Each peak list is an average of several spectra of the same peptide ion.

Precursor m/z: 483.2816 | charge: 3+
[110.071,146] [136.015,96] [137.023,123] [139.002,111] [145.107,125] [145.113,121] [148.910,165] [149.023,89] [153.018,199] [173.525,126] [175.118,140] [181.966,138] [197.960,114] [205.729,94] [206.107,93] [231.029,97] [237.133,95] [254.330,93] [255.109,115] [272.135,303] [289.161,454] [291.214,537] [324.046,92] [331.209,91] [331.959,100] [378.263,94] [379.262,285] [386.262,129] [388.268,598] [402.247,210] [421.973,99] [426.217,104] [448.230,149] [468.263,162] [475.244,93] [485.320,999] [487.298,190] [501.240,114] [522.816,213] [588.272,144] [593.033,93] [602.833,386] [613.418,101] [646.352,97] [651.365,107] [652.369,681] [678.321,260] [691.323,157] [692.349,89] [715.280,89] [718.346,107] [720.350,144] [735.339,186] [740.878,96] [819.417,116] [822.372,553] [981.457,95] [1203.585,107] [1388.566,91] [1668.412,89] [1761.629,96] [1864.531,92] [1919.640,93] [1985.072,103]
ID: [iTRAQ4plex]-VC[Carbamidomethyl]ASEK[iTRAQ4plex]PPK[iTRAQ4plex] - 99%
Elemental formula: C55[13C]9H110N15[15N]3O17S
Calculated mass: 1446.8230 Da
Matched intensity: 31%
Bond coverage: 7 of 8
Peak labels: 145.107 -> cleaved tag; 291.214 -> y_1; 379.262 -> y_4^2; 388.268 -> y_2; 475.244 -> b_3; 485.320 -> y_3; 487.298 -> y_6^2; 522.816 -> y_7^2; 602.833 -> y_8^2; 691.323 -> b_5

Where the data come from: The sample under study is from Plasmodium falciparum. MS/MS fragmentation: HCD.